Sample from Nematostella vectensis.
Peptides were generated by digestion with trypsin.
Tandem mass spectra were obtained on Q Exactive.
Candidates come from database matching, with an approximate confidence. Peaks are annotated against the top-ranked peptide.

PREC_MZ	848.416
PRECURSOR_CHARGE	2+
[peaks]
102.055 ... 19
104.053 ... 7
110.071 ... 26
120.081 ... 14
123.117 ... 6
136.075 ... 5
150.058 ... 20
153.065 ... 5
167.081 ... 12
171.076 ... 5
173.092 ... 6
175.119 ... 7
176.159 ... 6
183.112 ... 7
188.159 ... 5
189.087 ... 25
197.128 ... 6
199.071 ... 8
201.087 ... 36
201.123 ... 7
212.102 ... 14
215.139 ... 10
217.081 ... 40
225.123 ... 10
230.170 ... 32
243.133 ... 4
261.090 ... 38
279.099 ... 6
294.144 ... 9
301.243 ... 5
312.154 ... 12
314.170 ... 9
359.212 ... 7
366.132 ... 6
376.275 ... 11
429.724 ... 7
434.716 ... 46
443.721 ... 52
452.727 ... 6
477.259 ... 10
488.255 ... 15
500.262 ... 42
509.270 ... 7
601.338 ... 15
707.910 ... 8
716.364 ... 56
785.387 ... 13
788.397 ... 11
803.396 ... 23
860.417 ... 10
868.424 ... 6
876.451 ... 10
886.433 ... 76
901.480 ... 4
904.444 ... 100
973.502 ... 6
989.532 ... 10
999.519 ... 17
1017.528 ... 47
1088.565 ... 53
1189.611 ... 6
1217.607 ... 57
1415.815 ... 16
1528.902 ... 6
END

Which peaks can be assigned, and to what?
y1 = 150.06, y2 = 279.10, y3 = 366.13, b1 = 359.21, b2 = 488.26, b3 = 601.34, b4 = 716.36, b5 = 803.40, b6 = 904.44, b7 = 1017.53, b8 = 1088.57, b9 = 1217.61, y2-18 = 261.09, b5-18 = 785.39, b6-18 = 886.43, b7-18 = 999.52, a6 = 876.45, a7 = 989.53, a9 = 1189.61, internal ST-18 = 171.08, internal AE-28 = 173.09, internal LS-18 = 183.11, internal ST = 189.09, internal TL-18 = 197.13, internal SE-18 = 199.07, internal AE = 201.09, internal LS = 201.12, internal TL = 215.14, internal SE = 217.08, internal EL-18 = 225.12, internal EL = 243.13, internal LAE = 314.17, imm E = 102.06, imm M = 104.05, intact tag = 230.17

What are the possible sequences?
(tmt)-EELDSTLAELSEM (99%)